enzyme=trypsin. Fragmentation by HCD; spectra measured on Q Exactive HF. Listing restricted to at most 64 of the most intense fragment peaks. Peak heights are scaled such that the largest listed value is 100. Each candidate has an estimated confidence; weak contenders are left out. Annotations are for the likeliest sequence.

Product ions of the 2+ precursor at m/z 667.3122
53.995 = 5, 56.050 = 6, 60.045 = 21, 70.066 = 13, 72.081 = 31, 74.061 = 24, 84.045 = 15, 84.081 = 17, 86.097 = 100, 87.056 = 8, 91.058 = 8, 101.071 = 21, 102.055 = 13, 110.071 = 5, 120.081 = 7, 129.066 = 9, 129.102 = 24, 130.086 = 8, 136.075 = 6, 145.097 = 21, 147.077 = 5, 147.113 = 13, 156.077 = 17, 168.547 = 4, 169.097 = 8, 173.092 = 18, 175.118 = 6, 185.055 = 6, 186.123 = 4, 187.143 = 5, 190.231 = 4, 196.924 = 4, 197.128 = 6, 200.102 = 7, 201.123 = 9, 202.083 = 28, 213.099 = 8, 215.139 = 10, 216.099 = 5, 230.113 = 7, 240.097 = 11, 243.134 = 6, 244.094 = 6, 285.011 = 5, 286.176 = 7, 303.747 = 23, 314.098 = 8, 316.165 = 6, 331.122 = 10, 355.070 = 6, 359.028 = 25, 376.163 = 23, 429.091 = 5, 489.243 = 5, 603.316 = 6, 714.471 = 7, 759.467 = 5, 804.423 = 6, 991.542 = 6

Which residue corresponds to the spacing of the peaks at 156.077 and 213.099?
The spacing comes out at 57.022. That corresponds to glycine (G), residue mass 57.021.

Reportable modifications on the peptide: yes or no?
No, nothing to report.

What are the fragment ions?
156.077 [y1], 213.099 [y2], 376.163 [y3], 489.243 [y4], 202.083 [b2], 331.122 [b3], 185.055 [b2-NH3], 314.098 [b3-NH3], 60.045 [a1], 316.165 [PAF internal], 70.066 [imm(P)], 84.045 [imm(E-H2O)], 86.097 [imm(L/I)], 87.056 [imm(N)], 101.071 [imm(Q)], 102.055 [imm(E)], 110.071 [imm(H)], 120.081 [imm(F)], 136.075 [imm(Y)]

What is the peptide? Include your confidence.
  SNEQAPAFIYGH: 0.99